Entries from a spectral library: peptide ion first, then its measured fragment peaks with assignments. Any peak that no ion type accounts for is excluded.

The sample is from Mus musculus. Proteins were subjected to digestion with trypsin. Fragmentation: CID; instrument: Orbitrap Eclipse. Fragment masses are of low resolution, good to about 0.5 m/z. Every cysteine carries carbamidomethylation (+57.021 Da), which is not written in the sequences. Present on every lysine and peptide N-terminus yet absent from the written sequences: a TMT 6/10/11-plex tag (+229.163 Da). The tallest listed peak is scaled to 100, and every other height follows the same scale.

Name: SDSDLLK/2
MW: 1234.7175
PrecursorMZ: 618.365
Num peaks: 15
376.27 46 y1
432.25 62 b2
472.36 15 y2-NH3
473.38 7 y2-NH3 iso1
489.44 24 y2
491.17 10 a3
585.43 12 y3-NH3
602.45 100 y3
603.45 28 y3 iso1
609.40 76 parent-H2O 2+
634.28 89 b4
747.34 23 b5
804.58 68 y5
860.37 23 b6
919.49 9 y6
Confidence: near certain

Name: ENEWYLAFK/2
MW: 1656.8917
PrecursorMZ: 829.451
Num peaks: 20
376.34 49 y1
473.27 19 b2
523.37 59 y2
574.31 25 a3
594.45 82 y3
602.27 68 b3
707.50 63 y4
788.37 51 b4
789.32 21 b4 iso1
820.68 100 parent-H2O 2+
870.45 64 y5
871.45 16 y5 iso1
951.45 66 b5
1056.59 71 y6
1057.45 14 y6 iso1
1064.54 81 b6
1135.61 72 b7
1185.63 25 y7
1299.78 52 y8
1300.72 14 y8 iso1
Confidence: near certain

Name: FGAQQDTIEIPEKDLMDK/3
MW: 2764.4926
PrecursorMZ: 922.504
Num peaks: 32
376.35 41 y1
491.33 8 y2
505.29 12 b3
604.37 28 y3-H2O or y6 2+
622.37 9 y3
633.38 17 b4
717.50 100 y8 2+ or y4-H2O
735.46 50 y4
736.55 9 y4 iso1
761.35 9 b5
773.92 42 y9 2+
838.64 16 y10 2+
876.51 58 b6
877.43 15 b6 iso1
895.50 8 y11 2+
945.74 44 y12 2+
958.48 7 b13 2+
977.41 18 b7
978.42 8 b7 iso1
1016.36 95 b14 2+
1067.23 7 y14 2+
1072.70 11 b15 2+ or b8-H2O
1090.59 13 b8
1131.14 9 y15 2+
1138.37 13 b16 2+
1195.57 73 b17 2+ or y17 2+
1219.69 52 b9
1220.76 30 b9 iso1
1332.75 38 b10
1333.81 39 b10 iso1
1433.84 59 y8
1434.85 36 y8 iso1
Confidence: near certain